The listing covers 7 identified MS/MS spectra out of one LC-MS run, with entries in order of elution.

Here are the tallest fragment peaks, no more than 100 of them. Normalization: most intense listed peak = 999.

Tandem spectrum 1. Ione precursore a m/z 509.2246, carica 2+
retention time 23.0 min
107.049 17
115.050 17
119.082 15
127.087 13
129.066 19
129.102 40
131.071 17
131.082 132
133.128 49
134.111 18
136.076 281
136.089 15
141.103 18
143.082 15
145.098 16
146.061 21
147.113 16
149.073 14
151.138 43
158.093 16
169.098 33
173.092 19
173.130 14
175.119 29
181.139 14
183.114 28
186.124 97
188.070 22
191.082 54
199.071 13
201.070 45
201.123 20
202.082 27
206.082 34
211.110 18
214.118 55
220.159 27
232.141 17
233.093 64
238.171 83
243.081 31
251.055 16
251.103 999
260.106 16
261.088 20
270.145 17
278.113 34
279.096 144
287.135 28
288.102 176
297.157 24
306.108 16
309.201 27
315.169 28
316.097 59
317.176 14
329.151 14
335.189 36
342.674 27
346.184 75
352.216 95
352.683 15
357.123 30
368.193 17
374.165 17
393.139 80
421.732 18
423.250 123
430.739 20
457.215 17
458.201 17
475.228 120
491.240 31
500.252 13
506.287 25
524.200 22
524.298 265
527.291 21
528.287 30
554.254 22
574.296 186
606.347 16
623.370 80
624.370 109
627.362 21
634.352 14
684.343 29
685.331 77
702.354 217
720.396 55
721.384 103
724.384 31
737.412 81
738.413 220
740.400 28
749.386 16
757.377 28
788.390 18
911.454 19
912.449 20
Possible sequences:
1. SC[+125.0477]QVENGR, probable
What each peak is: 158.093 = y1-NH3, 175.119 = y1, 232.141 = y2, 288.102 = a2, 316.097 = b2, 342.674 = y6-H2O++, 346.184 = y3, 457.215 = y4-H2O, 458.201 = y4-NH3, 475.228 = y4, 574.296 = y5, 684.343 = y6-H2O, 685.331 = y6-NH3, 702.354 = y6

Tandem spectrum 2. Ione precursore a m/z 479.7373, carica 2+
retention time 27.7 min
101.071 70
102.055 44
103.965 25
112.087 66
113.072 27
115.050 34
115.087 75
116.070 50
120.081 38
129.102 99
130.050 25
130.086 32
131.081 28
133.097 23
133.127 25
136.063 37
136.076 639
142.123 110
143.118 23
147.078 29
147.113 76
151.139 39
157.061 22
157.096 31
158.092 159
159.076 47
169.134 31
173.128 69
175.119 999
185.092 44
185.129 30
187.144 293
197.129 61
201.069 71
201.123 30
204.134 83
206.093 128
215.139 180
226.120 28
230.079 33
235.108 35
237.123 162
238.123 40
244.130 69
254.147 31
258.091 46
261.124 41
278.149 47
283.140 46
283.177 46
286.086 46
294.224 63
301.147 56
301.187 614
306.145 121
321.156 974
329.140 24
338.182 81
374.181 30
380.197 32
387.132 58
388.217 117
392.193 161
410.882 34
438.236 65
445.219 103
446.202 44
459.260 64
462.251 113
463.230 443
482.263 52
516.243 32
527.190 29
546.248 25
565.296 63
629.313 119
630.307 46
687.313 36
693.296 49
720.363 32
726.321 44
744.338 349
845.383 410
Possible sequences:
1. ITGC[+125.0477]ASPGK, probable
What each peak is: 129.102 = y1-H2O, 130.086 = y1-NH3, 147.113 = y1, 187.144 = a2, 197.129 = b2-H2O, 204.134 = y2, 215.139 = b2, 254.147 = b3-H2O, 283.177 = y3-H2O, 301.187 = y3, 387.132 = internal TGC[+125.0477], 388.217 = y4, 459.260 = y5, 687.313 = y6, 726.321 = y7-H2O, 744.338 = y7, 845.383 = y8

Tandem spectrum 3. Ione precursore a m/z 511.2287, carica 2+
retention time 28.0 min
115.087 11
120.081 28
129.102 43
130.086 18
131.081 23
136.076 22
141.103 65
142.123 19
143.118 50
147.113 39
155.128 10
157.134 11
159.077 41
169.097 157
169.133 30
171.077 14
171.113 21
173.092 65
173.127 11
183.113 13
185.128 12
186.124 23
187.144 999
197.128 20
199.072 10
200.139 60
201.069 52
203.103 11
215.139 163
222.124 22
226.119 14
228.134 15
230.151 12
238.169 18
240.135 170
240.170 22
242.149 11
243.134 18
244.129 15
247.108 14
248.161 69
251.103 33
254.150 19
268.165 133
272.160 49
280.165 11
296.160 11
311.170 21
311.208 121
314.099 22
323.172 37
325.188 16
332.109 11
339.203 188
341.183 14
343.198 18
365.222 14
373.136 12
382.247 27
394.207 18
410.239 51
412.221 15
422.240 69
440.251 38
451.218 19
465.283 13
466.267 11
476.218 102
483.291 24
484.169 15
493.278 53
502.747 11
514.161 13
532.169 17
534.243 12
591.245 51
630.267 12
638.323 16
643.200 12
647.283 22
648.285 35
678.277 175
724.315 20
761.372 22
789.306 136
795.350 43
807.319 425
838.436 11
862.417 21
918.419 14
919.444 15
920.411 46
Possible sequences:
1. TLESDC[+125.0477]TK, probable
What each peak is: 129.102 = y1-H2O, 130.086 = y1-NH3, 147.113 = y1, 187.144 = a2, 197.128 = b2-H2O, 215.139 = b2, 230.151 = y2-H2O, 243.134 = internal LE, 248.161 = y2, 314.099 = internal ESD-H2O, 332.109 = internal ESD, 476.218 = y3, 532.169 = internal SDC[+125.0477]T, 591.245 = y4, 678.277 = y5, 789.306 = y6-H2O, 807.319 = y6, 920.411 = y7

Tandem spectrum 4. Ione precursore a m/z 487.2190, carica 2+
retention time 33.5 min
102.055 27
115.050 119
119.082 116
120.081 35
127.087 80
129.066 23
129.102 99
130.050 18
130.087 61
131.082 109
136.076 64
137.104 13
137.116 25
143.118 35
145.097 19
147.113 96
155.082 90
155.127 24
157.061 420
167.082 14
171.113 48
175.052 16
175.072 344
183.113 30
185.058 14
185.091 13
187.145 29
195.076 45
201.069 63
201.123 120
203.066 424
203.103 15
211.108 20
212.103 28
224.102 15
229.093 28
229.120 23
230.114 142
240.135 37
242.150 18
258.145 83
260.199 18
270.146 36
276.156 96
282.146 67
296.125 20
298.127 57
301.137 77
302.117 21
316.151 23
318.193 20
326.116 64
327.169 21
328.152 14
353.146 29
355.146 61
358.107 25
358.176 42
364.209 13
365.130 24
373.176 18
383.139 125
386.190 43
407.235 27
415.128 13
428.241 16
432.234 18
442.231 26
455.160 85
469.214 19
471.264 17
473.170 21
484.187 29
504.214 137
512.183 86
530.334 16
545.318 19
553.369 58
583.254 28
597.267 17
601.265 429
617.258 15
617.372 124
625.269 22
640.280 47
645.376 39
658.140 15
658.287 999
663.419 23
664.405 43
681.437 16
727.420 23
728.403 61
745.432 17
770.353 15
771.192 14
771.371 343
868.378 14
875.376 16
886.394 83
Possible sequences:
1. SDLGPC[+125.0477]EK, probable
What each peak is: 102.055 = immonium E, 127.087 = internal GP-CO, 129.102 = y1-H2O, 130.087 = y1-NH3, 143.118 = internal LG-CO, 147.113 = y1, 155.082 = internal GP, 171.113 = internal LG, 175.072 = a2, 185.058 = b2-H2O, 201.123 = internal DL-CO, 203.066 = b2, 229.120 = internal DL, 258.145 = y2-H2O, 276.156 = y2, 301.137 = y4++, 316.151 = b3, 326.116 = internal PC[+125.0477], 358.107 = internal C[+125.0477]E, 373.176 = b4, 383.139 = internal GPC[+125.0477], 386.190 = y6++, 455.160 = internal PC[+125.0477]E, 504.214 = y3, 512.183 = internal GPC[+125.0477]E, 583.254 = y4-H2O, 601.265 = y4, 640.280 = y5-H2O, 658.287 = y5, 771.371 = y6, 886.394 = y7

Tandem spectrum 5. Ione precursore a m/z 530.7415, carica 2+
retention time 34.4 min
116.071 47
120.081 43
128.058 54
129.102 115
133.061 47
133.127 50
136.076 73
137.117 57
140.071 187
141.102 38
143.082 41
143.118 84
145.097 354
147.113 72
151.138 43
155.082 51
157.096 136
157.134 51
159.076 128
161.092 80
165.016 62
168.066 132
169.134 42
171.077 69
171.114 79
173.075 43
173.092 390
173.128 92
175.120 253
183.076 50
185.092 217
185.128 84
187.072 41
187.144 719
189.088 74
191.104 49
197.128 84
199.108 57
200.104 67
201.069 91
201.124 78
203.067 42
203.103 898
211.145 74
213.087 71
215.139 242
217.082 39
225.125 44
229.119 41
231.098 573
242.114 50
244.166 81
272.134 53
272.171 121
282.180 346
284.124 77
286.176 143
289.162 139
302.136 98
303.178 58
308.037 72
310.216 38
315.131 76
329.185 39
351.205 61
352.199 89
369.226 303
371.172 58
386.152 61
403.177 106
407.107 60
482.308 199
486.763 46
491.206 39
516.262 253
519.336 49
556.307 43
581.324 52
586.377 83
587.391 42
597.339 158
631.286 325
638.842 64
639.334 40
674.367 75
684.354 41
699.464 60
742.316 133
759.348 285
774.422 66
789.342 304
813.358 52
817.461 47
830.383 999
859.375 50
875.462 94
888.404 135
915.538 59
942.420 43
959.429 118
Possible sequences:
1. TEAQDLC[+125.0477]R, probable
What each peak is: 175.120 = y1, 203.103 = a2, 213.087 = b2-H2O, 231.098 = b2, 284.124 = b3-H2O, 302.136 = b3, 315.131 = internal AQD, 371.172 = y5-H2O++, 386.152 = y2-NH3, 403.177 = y2, 516.262 = y3, 631.286 = y4, 742.316 = y5-NH3, 759.348 = y5, 813.358 = y6-NH3, 830.383 = y6, 959.429 = y7

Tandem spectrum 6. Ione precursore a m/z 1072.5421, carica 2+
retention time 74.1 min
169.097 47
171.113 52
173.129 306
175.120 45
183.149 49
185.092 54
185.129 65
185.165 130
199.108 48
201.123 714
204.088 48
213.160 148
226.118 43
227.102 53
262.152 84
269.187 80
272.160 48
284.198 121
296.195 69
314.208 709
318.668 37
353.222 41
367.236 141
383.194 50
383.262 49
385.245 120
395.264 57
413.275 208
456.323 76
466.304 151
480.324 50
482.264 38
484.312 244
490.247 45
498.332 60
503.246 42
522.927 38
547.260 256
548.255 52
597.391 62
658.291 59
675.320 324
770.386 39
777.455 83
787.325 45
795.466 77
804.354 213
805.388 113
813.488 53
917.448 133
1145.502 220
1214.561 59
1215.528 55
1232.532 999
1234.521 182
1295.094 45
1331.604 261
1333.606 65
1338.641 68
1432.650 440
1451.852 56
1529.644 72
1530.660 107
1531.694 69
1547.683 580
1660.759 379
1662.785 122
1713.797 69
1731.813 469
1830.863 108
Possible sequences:
1. TVLVALDTVSC[+125.0477]LEQGNNSR, probable
What each peak is: 171.113 = internal VA, 173.129 = a2, 175.120 = y1, 185.129 = internal AL, 185.165 = internal VL-CO, 201.123 = b2, 213.160 = internal VL, 262.152 = y2, 284.198 = internal LVA, 296.195 = b3-H2O, 314.208 = b3, 395.264 = b4-H2O, 413.275 = b4, 466.304 = b5-H2O, 484.312 = b5, 547.260 = y5, 597.391 = b6, 658.291 = y6-NH3, 675.320 = y6, 787.325 = y7-NH3, 795.466 = b8-H2O, 804.354 = y7, 917.448 = y8, 1145.502 = y9, 1232.532 = y10, 1331.604 = y11, 1432.650 = y12, 1530.660 = y13-NH3, 1547.683 = y13, 1660.759 = y14, 1713.797 = y15-H2O, 1731.813 = y15, 1830.863 = y16

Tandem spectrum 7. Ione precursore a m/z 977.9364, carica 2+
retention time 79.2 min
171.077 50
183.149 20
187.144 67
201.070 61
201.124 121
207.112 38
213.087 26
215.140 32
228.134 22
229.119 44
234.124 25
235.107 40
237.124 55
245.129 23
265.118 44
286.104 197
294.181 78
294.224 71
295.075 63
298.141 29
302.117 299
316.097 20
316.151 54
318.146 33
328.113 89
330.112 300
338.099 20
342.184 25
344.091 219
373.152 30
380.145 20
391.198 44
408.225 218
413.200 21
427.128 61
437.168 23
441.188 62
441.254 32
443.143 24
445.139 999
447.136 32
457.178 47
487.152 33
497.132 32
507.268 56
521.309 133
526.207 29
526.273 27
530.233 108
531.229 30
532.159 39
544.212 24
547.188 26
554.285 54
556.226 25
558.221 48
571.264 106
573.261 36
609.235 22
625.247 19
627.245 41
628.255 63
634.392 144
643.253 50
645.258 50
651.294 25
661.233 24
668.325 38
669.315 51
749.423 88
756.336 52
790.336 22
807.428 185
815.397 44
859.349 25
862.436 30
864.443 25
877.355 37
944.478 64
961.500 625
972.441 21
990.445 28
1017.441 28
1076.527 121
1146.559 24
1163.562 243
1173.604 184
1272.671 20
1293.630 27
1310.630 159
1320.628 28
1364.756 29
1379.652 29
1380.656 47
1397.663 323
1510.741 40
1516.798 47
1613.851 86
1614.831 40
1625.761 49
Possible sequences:
1. TC[+125.0477]DISFSDPDDLLNFK, probable
What each peak is: 201.124 = internal IS, 207.112 = internal SF-CO, 213.087 = internal DP, 228.134 = internal LN, 229.119 = internal DI, 235.107 = internal SF, 294.181 = y2, 298.141 = internal DIS-H2O, 302.117 = a2, 316.097 = internal C[+125.0477]D-CO, 316.151 = internal DIS, 328.113 = internal DPD, 330.112 = b2, 344.091 = internal C[+125.0477]D, 391.198 = y3-NH3, 408.225 = y3, 427.128 = b3-H2O, 437.168 = internal SFSD, 443.143 = internal DPDD, 445.139 = b3, 457.178 = internal C[+125.0477]DI, 521.309 = y4, 544.212 = internal C[+125.0477]DIS, 554.285 = internal PDDLL, 558.221 = b4, 627.245 = b5-H2O, 634.392 = y5, 645.258 = b5, 668.325 = internal PDDLLN, 749.423 = y6, 864.443 = y7, 944.478 = y8-NH3, 961.500 = y8, 1076.527 = y9, 1163.562 = y10, 1310.630 = y11, 1379.652 = y12-H2O, 1380.656 = y12-H2O isotope, 1397.663 = y12, 1510.741 = y13, 1625.761 = y14

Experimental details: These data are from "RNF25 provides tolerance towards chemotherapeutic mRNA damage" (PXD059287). The sample analysed here came from Homo sapiens. Conditions of this sample: strain: HAP1; material: cells; dose: 5 µM; time: 4 hours; extract: diGly (ubiquitin remnant) peptide enrichment. Cleaved with trypsin. Fragmentation was carried out by HCD, with Q Exactive Plus as the instrument.